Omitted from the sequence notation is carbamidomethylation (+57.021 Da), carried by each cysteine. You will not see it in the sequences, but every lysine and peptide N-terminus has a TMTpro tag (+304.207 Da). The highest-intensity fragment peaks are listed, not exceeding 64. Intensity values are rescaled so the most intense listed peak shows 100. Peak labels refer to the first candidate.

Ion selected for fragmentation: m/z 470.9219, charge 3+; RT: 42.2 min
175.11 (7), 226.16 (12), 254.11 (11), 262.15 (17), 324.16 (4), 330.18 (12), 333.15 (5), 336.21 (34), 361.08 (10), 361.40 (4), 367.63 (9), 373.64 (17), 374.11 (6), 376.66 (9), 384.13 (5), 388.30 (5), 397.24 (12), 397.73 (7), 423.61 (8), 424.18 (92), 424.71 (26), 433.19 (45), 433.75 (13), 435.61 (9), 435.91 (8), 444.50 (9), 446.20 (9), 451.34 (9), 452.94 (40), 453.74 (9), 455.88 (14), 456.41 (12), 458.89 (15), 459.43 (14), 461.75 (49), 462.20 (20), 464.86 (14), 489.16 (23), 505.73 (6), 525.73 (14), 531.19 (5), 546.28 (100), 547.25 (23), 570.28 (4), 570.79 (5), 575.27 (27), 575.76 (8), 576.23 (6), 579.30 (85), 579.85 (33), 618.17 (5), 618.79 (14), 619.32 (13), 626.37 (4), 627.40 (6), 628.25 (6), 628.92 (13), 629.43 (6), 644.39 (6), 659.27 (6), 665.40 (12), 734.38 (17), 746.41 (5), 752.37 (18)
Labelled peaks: [(175.11, "y1"), (262.15, "y2"), (361.08, "y3"), (489.16, "y4"), (546.28, "y5"), (659.27, "y6"), (330.18, "y6^2"), (746.41, "y7"), (373.64, "y7^2"), (665.40, "b4"), (752.37, "b5"), (376.66, "b5^2"), (433.19, "b6^2"), (461.75, "b7^2"), (575.27, "b9^2"), (618.79, "b10^2"), (424.18, "b6-H2O^2"), (452.94, "b7-H2O^2"), (525.73, "b8^2 or y10^2"), (547.25, "y5 isotope")]
Leading candidate: GSSESLGQVSR, probability 0.99
Calculated mass: 1409.7435 Da
Precursor error: +0.3 ppm
Bond coverage: 7 of 10
Source protein: SgaA-like protein (KY5_5982c, A0A291QGR2)
Location: 14-24
Protein's organism: Streptomyces formicae
Neutral mass: 1409.744 Da
Order not fixed by the main ion series: G1-E4

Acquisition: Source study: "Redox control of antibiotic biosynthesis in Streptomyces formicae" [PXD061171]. Source organism: Streptomyces formicae. Biomass from SFM agar (5 days, cellophane) lysed in SDS, chloroform/methanol precipitation, trypsin digestion in SDC, TMT16plex labelling, pooled, high-pH reversed-phase fractionation, LC-MS/MS on Orbitrap Eclipse. Recorded for this sample: material: whole-cell biomass; medium: SFM agar; time: 5 days growth. The sample was digested using trypsin. Note that the data were acquired on Orbitrap Eclipse with CID fragmentation. Fragments were measured at unit resolution, so match them within 0.5 m/z.